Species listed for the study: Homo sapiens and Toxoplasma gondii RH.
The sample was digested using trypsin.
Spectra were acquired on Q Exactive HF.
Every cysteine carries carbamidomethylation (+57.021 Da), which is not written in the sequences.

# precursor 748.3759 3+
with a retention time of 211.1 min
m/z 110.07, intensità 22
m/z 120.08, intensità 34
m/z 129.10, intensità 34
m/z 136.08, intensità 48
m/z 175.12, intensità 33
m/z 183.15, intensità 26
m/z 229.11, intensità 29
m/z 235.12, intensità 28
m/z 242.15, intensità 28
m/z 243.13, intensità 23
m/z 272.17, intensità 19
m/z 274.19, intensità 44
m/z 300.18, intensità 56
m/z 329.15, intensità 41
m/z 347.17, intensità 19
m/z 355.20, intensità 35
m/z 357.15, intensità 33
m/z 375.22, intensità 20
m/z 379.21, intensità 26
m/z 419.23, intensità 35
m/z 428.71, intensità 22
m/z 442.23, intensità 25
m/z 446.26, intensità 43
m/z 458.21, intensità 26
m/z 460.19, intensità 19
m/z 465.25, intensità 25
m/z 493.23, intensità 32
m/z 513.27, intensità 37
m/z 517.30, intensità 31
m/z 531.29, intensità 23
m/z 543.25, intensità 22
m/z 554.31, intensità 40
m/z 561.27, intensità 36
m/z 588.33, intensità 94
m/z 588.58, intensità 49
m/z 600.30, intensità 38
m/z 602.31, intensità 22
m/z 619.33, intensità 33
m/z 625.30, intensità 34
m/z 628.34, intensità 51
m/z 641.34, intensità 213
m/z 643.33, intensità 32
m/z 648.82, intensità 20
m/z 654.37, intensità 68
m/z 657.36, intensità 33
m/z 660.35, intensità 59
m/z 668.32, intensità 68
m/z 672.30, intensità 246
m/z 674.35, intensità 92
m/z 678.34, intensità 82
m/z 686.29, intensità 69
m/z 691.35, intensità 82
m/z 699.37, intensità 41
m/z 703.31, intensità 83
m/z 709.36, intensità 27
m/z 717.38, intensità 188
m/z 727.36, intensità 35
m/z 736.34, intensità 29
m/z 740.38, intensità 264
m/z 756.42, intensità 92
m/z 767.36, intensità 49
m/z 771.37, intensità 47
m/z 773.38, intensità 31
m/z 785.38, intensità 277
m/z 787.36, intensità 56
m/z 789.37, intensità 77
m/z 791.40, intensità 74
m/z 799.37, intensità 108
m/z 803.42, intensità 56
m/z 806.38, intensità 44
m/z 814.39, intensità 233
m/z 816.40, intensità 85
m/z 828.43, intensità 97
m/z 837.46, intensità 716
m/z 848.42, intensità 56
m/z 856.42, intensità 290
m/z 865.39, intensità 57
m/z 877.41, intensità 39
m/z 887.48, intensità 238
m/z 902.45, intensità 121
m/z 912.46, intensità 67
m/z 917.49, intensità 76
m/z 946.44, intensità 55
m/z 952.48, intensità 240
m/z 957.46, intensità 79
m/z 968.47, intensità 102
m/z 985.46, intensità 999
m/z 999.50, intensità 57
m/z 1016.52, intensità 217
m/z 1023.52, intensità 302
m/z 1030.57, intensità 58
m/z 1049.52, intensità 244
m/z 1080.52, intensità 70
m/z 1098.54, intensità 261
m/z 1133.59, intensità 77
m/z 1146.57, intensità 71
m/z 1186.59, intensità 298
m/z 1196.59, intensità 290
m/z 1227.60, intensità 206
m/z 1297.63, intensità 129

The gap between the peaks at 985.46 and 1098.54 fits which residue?
The interval measures 113.08 and matches leucine or isoleucine (L/I), residue mass 113.08.

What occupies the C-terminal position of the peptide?
Lysine [K].

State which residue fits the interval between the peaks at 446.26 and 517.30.
Gap of 71.04 observed, consistent with residue mass 71.04 for alanine (A).

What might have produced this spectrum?
RQEEEIAELEEGLEAAAVEK
Est. probability: 99%

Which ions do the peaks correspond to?
375.22 (y3 +VEK) | 446.26 (y4 +A) | 517.30 (y5 +A) | 588.33 (y6 +A) | 717.38 (y7 +E) | 887.48 (y9 +GL) | 1016.52 (y10 +E) | 543.25 (b4) | 672.30 (b5 +E) | 785.38 (b6 +I) | 856.42 (b7 +A) | 428.71 (b7++) | 985.46 (b8 +E) | 493.23 (b8++) | 1098.54 (b9 +L) | 1227.60 (b10 +E) | 129.10 (y1-H2O) | 699.37 (y7-H2O) | 999.50 (y10-NH3) | 767.36 (b6-H2O) | 1080.52 (b9-H2O) | 957.46 (a8) | 242.15 (internal-AAV)

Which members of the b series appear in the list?
b4, b5, b6, b7, b8, b9 and b10.

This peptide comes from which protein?
Uncharacterized protein (BN1205_109170, A0A0F7V306, Toxoplasma gondii), residues 324 to 343; it is shared, with other genes numbering 1.

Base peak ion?
It is b8 at m/z 985.46: the first 8 residues (RQEEEIAE), charge 1+.